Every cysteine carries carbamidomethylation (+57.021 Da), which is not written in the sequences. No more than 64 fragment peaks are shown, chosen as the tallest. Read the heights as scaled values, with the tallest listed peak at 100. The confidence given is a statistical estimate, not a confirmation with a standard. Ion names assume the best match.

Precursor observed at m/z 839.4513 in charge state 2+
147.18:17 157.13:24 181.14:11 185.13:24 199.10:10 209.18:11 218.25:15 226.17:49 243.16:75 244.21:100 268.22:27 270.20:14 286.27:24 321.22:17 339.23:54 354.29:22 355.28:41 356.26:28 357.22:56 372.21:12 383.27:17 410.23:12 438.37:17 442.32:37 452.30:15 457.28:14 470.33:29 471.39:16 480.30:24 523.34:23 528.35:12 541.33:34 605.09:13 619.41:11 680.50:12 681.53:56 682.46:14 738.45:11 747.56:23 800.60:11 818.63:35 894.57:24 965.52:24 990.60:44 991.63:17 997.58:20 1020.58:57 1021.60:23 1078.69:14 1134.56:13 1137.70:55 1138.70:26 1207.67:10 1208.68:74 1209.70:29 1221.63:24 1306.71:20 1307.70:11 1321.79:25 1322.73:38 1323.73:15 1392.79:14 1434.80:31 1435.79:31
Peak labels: 147.18 y1 +K, 244.21 y2 +P, 372.21 y3 +Q, 471.39 y4 +V, 681.53 y6 +PI, 818.63 y7 +H, 990.60 y9 +GD, 1137.70 y10 +F, 1208.68 y11 +A, 605.09 y11^2, 1321.79 y12 +L, 1392.79 y13 +A, 747.56 y14^2 +T, 185.13 b2 +SP, 286.27 b3 +T, 357.22 b4 +A, 470.33 b5 +L, 541.33 b6 +A, 997.58 b10, 1207.67 b12 +PI, 1306.71 b13 +V, 1434.80 b14 +Q, 226.17 y2-H2O, 354.29 y3-H2O, 355.28 y3-NH3, 800.60 y7-H2O, 268.22 b3-H2O, 339.23 b4-H2O, 452.30 b5-H2O, 523.34 b6-H2O, 157.13 a2, 442.32 a5, 682.46 y6 M+1, 991.63 y9 M+1, 1138.70 y10 M+1, 1209.70 y11 M+1, 1307.70 b13 M+1, 1435.79 b14 M+1
Candidate sequences:
#1 SPTALAFGDHPIVQPK [secure]
Modified residues: none
Elemental formula: C77H120N20O22
Matched intensity: 68%
From protein: Serine/threonine-protein kinase tousled-like 1 (TLK1, Q9UKI8)
Position in protein: 190-205
Order not shown by the fragments: S1-P2, G8-D9, P11-I12

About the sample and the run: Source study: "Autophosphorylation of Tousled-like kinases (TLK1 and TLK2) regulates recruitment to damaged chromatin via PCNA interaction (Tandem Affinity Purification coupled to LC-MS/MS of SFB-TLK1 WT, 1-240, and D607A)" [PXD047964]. Species sampled: Homo sapiens. Recorded for this sample: strain: HEK293T; material: cells; treatment: tandem affinity purification with SFB-TLK1 bait; extract: streptavidin and S-protein affinity purified complexes. The digestion used trypsin. For these measurements the instrument was Orbitrap Fusion Lumos. Fragments were measured at unit resolution, so match them within 0.5 m/z.